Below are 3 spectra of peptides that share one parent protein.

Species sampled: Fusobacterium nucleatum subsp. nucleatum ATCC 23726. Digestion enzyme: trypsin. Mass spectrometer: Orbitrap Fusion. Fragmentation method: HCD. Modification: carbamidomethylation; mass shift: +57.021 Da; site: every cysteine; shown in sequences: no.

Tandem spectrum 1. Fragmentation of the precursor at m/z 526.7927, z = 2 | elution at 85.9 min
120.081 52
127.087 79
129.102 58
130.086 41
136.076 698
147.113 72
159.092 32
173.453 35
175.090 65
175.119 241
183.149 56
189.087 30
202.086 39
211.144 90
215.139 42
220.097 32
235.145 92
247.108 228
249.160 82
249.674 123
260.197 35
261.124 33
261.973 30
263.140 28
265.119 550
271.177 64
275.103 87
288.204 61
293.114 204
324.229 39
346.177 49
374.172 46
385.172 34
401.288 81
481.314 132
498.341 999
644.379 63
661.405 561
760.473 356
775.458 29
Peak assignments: 175.119 [y1+ +R], 288.204 [y2+ +L], 401.288 [y3+ +L], 498.341 [y4+ +P], 249.674 [y4++], 661.405 [y5+ +Y], 760.473 [y6+ +V], 293.114 [b2+ +EY], 271.177 [y2-NH3+], 481.314 [y4-NH3+], 644.379 [y5-NH3+], 275.103 [b2-H2O+], 374.172 [b3-H2O+], 265.119 [a2+], 183.149 [internal-PL-CO], 211.144 [internal-PL], 235.145 [internal-YV-CO], 261.124 [internal-YP], 263.140 [internal-YV], 324.229 [internal-PLL], 136.076 [immonium Y]
Sequence: EYVYPLLR (99%)

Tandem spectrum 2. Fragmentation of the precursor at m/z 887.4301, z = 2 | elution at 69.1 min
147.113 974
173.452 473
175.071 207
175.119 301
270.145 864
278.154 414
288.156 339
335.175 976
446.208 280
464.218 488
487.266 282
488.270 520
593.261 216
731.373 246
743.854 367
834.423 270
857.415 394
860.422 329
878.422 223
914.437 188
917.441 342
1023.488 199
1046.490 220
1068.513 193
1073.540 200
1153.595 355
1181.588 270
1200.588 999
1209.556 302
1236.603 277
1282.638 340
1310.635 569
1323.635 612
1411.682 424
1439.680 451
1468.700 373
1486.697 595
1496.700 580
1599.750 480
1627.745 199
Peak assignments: 147.113 [y1+ +K], 278.154 [y2+ +M], 335.175 [y3+ +G], 464.218 [y4+ +E], 593.261 [y5+ +E], 860.422 [y8+ +PGL], 917.441 [y9+ +G], 1073.540 [y10+ +R], 1236.603 [y11+ +Y], 1323.635 [y12+ +S], 1486.697 [y13+ +Y], 743.854 [y13++], 175.071 [b2+ +SS], 288.156 [b3+ +I], 857.415 [b7+], 914.437 [b8+ +G], 1068.513 [b10+ +PG], 1181.588 [b11+ +L], 1310.635 [b12+ +E], 1439.680 [b13+ +E], 1496.700 [b14+ +G], 1627.745 [b15+ +M], 446.208 [y4-H2O+], 1468.700 [y13-H2O+], 270.145 [b3-H2O+], 1153.595 [a11+], 1282.638 [a12+], 1411.682 [a13+], 1599.750 [a15+], 878.422 [precursor-H2O++]
Sequence: SSIYSYRGPGLEEGMK (99%)

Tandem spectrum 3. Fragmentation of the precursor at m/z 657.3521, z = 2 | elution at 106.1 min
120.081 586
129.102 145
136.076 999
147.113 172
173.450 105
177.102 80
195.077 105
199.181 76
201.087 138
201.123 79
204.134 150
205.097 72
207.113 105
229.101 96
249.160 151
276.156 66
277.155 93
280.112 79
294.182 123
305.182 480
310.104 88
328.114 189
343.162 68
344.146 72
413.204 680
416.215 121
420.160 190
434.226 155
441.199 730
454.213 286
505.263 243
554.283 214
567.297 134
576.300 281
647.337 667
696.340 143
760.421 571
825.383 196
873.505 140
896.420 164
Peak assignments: 147.113 [y1+ +K], 204.134 [y2+ +G], 305.182 [y3+ +T], 434.226 [y4+ +E], 505.263 [y5+ +A], 576.300 [y6+ +A], 647.337 [y7+ +A], 760.421 [y8+ +I], 873.505 [y9+ +L], 328.114 [b3+ +[Gln->pyro-Glu]-QTD], 441.199 [b4+ +L], 554.283 [b5+ +L], 129.102 [y1-H2O+], 416.215 [y4-H2O+], 195.077 [b2-H2O+], 310.104 [b3-H2O+], 413.204 [a4+], 201.087 [internal-AE], 343.162 [internal-AAAE]
Sequence: [Gln->pyro-Glu]-QTDLLIAAAETGK (99%)

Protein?
2-dehydro-3-deoxyphosphooctonate aldolase (kdsA, Q8RE91).

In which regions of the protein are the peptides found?
SSIYSYRGPGLEEGMK (67-82), QTDLLIAAAETGK (124-136), EYVYPLLR (220-227).

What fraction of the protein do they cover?
37 of its 278 residues (13%).